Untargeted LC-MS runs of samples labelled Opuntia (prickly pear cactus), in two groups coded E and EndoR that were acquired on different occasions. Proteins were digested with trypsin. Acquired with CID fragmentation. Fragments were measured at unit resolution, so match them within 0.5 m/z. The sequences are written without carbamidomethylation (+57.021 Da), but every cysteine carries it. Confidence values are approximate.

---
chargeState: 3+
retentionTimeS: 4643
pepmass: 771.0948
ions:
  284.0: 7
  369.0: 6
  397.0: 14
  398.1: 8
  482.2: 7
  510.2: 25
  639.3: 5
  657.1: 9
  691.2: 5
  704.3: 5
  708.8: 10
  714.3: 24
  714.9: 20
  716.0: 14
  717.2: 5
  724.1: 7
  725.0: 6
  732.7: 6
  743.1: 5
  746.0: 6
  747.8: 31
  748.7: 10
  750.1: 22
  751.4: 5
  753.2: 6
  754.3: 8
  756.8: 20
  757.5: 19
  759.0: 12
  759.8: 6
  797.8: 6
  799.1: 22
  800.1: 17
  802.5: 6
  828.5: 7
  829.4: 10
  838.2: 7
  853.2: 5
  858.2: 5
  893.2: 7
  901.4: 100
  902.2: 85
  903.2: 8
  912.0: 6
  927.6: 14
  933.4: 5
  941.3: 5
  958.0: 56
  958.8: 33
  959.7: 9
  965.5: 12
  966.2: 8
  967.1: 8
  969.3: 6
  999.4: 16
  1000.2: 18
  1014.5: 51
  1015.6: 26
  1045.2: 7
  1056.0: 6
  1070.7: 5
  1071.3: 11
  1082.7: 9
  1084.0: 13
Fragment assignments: {"284.0": "b3", "397.0": "b4", "510.2": "b5", "657.1": "b12^2+", "714.3": "y18^3+", "747.8": "b14-18^2+", "756.8": "b14^2+", "799.1": "y6", "802.5": "y13^2+", "829.4": "b15-18^2+", "838.2": "b15^2+", "901.4": "y15^2+", "958.0": "y16^2+", "969.3": "b17^2+", "999.4": "y8", "1014.5": "y17^2+", "1071.3": "b10 or y18^2+", "1082.7": "b19^2+"}
Interpretation: GIIILPTEHPLQSIYDFNLK 99%
PTMs: none | Elemental formula: C109H171N25O30 | Calculated mass: 2310.2624 Da | Precursor error: +0.1 ppm | Cleavages seen: 10 of 19 | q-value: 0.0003 | Precursor neutral mass: 2310.263 Da